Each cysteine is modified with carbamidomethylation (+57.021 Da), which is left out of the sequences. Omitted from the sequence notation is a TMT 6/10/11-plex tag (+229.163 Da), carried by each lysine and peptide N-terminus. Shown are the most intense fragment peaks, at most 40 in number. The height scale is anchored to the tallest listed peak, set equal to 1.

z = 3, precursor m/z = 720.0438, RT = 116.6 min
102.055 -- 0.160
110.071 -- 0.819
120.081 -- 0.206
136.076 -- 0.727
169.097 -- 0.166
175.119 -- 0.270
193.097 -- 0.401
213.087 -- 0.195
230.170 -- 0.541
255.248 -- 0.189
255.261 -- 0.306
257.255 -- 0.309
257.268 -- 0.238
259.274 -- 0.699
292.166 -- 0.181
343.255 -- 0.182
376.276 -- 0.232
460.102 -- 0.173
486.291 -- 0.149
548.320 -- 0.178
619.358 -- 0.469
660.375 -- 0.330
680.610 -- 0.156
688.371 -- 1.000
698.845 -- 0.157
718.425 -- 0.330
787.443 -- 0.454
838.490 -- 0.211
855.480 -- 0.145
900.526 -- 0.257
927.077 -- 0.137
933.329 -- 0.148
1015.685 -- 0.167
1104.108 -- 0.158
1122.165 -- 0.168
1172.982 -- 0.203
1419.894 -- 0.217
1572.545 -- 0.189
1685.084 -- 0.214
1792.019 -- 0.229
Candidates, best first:
- ISEEVLNECHVAPIYR, 0.99
PTMs: only the fixed ones
Formula: C92[13C]4H153N24[15N]O29S
Calculated mass: 2157.1091 Da
Matched intensity: 52%
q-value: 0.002
Protein match: P-type domain-containing protein (MGAL_10B015220, A0A8B6D9K2)
Species: Mytilus galloprovincialis
Annotation: b4 688.371 | imm. H 110.071 | imm. Y 136.076 | cleaved tag 230.170 | y5 619.358 | b5 787.443 | a4 660.375 | y6 718.425 | y1 175.119 | b6 900.526 | b1 343.255 | y4 548.320 | int AP 169.097 | imm. E 102.055 | y7 855.480

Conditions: In terms of species, the sample is from Mytilus galloprovincialis. Sample conditions: run type: fraction series; material: hemocytes; tmt mix: 5 control and 5 Vibrio splendidus infected pools; fraction: high pH fraction 3. The protein sample was treated with trypsin for digestion. Instrument = LTQ Orbitrap Elite.